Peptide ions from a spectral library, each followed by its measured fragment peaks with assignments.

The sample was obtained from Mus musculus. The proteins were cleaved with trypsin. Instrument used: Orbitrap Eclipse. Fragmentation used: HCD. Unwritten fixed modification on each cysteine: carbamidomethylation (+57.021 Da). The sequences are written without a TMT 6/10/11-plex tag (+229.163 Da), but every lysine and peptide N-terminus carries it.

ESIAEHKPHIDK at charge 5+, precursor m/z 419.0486
	(110.071) 47 (immonium H)
	(166.061) 6
	(175.119) 5
	(186.153) 4
	(188.159) 3
	(207.124) 13 (int. PH-CO)
	(214.129) 4
	(221.103) 6
	(223.155) 7 (int. HI-CO)
	(229.167) 3
	(230.170) 100 (tag ion)
	(235.119) 20 (int. PH)
	(248.181) 4
	(249.098) 9 (int. EH-H2O)
	(251.150) 4 (int. HI)
	(267.109) 4 (int. EH)
	(313.244) 7
	(320.135) 4 (int. AEH-H2O)
	(330.270) 5
	(331.218) 17 (a1)
	(338.146) 5 (int. AEH)
	(359.213) 35 (b1)
	(371.226) 10 (y4++)
	(376.276) 40 (y1)
	(386.260) 12
	(428.234) 9 (b2-H2O)
	(430.286) 5
	(446.245) 49 (b2)
	(455.318) 5 (int. KP)
	(489.360) 9
	(491.302) 32 (y2)
	(495.324) 4 (int. HK)
	(531.334) 7 (a3)
	(559.329) 10 (b3)
	(604.386) 23 (y3)
	(630.366) 19 (b4)
	(695.403) 4 (int. AEHK)
	(741.445) 7 (y4)
	(759.408) 5 (b5)
	(838.497) 9 (y5)
Confidence: 0.99

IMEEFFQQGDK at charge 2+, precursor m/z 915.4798
	(110.071) 9
	(120.081) 12 (immonium F)
	(136.076) 13
	(173.149) 4
	(175.119) 20
	(181.577) 4
	(186.153) 5
	(188.159) 7
	(227.102) 5
	(230.170) 100 (tag ion)
	(248.180) 7
	(315.259) 28 (a1)
	(342.129) 7
	(343.254) 31 (b1)
	(376.275) 21 (y1)
	(471.172) 5
	(474.294) 19 (b2)
	(509.269) 9
	(531.316) 27
	(548.323) 6 (y3)
	(599.230) 5
	(603.337) 9 (b3)
	(616.405) 9
	(625.361) 4
	(644.399) 17
	(704.384) 4 (a4)
	(717.407) 5
	(732.379) 10 (b4)
	(846.448) 17
	(851.452) 4 (a5)
	(879.447) 6 (b5)
	(880.450) 6 (b5 M+1)
	(961.475) 5
	(1187.570) 18
	(1357.673) 7
	(1488.713) 12
	(1672.833) 4
	(1673.831) 6
	(1675.843) 6
	(1676.840) 7
Confidence: 0.99

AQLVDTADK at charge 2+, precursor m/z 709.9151
	(110.071) 18
	(120.081) 7
	(136.076) 7
	(173.149) 7
	(175.119) 7
	(176.159) 4
	(181.576) 10
	(186.153) 6
	(188.160) 9
	(213.087) 5
	(229.167) 4
	(230.170) 100 (tag ion)
	(240.098) 3
	(247.197) 5
	(248.181) 12
	(261.173) 5
	(273.212) 11 (a1)
	(301.207) 11 (b1)
	(311.697) 3
	(344.249) 4
	(358.229) 6
	(358.265) 7 (y1-H2O)
	(369.245) 4
	(376.276) 39 (y1)
	(401.271) 4 (a2)
	(417.245) 4
	(429.266) 12 (b2)
	(453.237) 9
	(487.307) 3
	(514.355) 4 (a3)
	(542.349) 5 (b3)
	(610.375) 7
	(619.361) 4
	(663.387) 4 (y4)
	(725.402) 4
	(756.445) 5 (b5)
	(767.424) 4
	(845.438) 3
	(888.439) 4
	(905.466) 6
Confidence: 0.99

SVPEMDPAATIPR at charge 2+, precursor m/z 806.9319
	(110.071) 17
	(120.081) 7
	(124.087) 6
	(169.097) 8 (int. PA)
	(173.149) 6
	(175.119) 12 (y1)
	(181.574) 9
	(188.159) 7
	(227.102) 7 (int. PE)
	(230.170) 74 (tag ion)
	(240.134) 10 (int. PAA)
	(248.180) 8
	(255.145) 15 (y2-NH3)
	(272.171) 15 (y2)
	(273.212) 5
	(287.171) 7
	(289.207) 14 (a1)
	(301.168) 8
	(301.207) 7
	(317.202) 52 (b1)
	(323.171) 16
	(341.182) 11 (int. PAAT)
	(365.689) 10
	(376.275) 16
	(388.275) 22 (a2)
	(416.270) 28 (b2)
	(429.719) 22
	(436.255) 6
	(464.270) 15
	(473.169) 13 (int. PEMD)
	(486.261) 7
	(520.771) 11
	(601.329) 11
	(642.365) 9 (b4)
	(681.403) 7
	(725.429) 100 (y7)
	(730.371) 9
	(888.432) 28 (b6)
	(968.571) 6
	(1197.590) 14 (y11)
Confidence: 0.99

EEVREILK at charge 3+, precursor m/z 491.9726
	(110.071) 30
	(115.087) 8
	(170.121) 8
	(173.149) 8
	(175.119) 6
	(176.160) 6
	(181.577) 9
	(183.149) 7
	(188.159) 9
	(230.170) 100 (tag ion)
	(239.150) 8
	(248.181) 31
	(331.218) 10 (a1)
	(339.234) 8
	(359.213) 23 (b1)
	(367.229) 31
	(372.216) 11 (b4++)
	(376.275) 61 (y1)
	(422.740) 11
	(460.260) 12 (a2)
	(488.255) 44 (b2)
	(489.359) 45 (y2)
	(493.831) 25 (y6++)
	(558.826) 14
	(587.323) 18 (b3)
	(602.443) 14 (y3)
	(604.350) 7
	(622.873) 8
	(651.384) 7
	(658.392) 19
	(658.892) 33
	(726.397) 16 (b4-NH3)
	(731.485) 13 (y4)
	(827.445) 7
	(855.439) 19 (b5-NH3)
	(1157.649) 11
	(1159.648) 12
	(1161.650) 6
	(1163.670) 11
	(1165.664) 12
Confidence: 0.99